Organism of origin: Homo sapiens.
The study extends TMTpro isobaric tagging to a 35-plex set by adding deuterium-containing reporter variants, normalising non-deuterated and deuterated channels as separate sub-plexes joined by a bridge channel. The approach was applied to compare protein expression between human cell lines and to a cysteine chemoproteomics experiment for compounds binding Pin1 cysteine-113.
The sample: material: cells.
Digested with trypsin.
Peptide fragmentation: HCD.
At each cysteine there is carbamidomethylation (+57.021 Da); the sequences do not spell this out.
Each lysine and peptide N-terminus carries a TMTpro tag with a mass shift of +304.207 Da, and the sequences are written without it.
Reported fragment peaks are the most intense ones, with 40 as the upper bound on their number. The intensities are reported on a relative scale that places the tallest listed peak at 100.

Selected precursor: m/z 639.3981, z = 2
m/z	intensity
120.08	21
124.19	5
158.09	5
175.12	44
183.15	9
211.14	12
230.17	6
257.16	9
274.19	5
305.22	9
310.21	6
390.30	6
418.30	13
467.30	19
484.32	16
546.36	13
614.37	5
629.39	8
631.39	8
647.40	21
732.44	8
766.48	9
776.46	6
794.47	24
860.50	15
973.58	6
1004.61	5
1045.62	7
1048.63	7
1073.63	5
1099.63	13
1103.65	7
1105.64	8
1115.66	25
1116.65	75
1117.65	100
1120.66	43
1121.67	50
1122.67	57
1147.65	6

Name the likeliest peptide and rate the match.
{"LQTFPLVR": 0.99}

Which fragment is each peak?
120.08 imm. F | 158.09 y1-NH3 | 175.12 y1 | 257.16 y2-NH3 | 274.19 y2 | 305.22 tag ion | 310.21 int. PLV | 390.30 a1 | 418.30 b1 | 467.30 y4-NH3 | 484.32 y4 | 546.36 b2 | 614.37 y5-NH3 | 629.39 b3-H2O | 631.39 y5 | 647.40 b3 | 732.44 y6 | 766.48 a4 | 776.46 b4-H2O | 794.47 b4 | 860.50 y7 | 1004.61 b6

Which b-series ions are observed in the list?
b1, b2, b3, b4 and b6.

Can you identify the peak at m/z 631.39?
Peak at m/z 631.39, assigned y5: the last 5 residues (FPLVR), charge 1+.

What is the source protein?
Dynein axonemal light chain 4 (DNAL4, O96015), residues 16 to 23.